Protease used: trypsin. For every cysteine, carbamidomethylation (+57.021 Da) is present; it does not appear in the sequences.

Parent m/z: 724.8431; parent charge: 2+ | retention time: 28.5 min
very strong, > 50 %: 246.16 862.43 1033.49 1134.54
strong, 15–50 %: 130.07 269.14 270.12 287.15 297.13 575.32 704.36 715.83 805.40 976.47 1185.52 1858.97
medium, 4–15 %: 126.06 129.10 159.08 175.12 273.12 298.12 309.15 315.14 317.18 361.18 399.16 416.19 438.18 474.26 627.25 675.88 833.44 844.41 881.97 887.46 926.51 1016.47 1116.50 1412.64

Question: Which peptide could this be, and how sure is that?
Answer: QWTGNGTETLDAR (very high, 99%)

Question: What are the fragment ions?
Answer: 246.16 y2; 1134.54 y11; 862.43 y8; 1033.49 y10; 715.83 p-H2O 2+; 287.15 a2; 1185.52 b11-H2O; 704.36 y6; 575.32 y5; 297.13 b2-H2O; 976.47 y9; 805.40 y7; 298.12 b2-NH3; 175.12 y1; 361.18 y3; 315.14 b2; 1016.47 y10-NH3; 474.26 y4; 273.12 internal-TGN; 844.41 y8-H2O; 399.16 b3-NH3; 159.08 internal-TG; 627.25 b6-NH3; 416.19 b3

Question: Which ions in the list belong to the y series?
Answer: y1, y2, y3, y4, y5, y6, y7, y8, y9, y10 and y11.

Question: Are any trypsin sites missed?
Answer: No.

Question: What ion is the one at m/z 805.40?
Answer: The peak at m/z 805.40 is the ion y7, which here means the last 7 residues (TETLDAR), charge 1+.

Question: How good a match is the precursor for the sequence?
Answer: The calculated value is m/z 724.8419, and the resulting error is +1.7 ppm.